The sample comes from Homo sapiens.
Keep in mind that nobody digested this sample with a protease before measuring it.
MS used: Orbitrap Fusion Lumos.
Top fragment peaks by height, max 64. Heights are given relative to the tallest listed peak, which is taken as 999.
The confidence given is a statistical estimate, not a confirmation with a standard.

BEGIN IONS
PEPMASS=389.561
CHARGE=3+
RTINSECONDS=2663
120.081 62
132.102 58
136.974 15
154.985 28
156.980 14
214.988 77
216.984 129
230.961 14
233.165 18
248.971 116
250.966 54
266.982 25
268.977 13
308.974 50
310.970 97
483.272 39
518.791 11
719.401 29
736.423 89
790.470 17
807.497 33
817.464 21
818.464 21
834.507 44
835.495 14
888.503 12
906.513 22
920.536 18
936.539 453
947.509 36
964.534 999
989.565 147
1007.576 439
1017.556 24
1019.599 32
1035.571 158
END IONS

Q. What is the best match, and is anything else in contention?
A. FLRYRVEAL
Match probability: 0.99
Alternative assignments: none found

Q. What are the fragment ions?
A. 120.08 Imm-F; 132.10 y_1; 233.17 a_2; 719.40 b_5-17; 736.42 b_5; 807.50 a_6; 818.46 b_6-17; 835.50 b_6; 888.50 y_7-18; 906.51 y_7; 936.54 a_7; 947.51 b_7-17; 964.53 b_7; 1007.58 a_8; 1017.56 b_8-18; 1019.60 y_8; 1035.57 b_8

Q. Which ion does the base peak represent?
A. m/z: 964.534 | Ion: b_7 | Description: the first 7 residues (FLRYRVE), charge 1+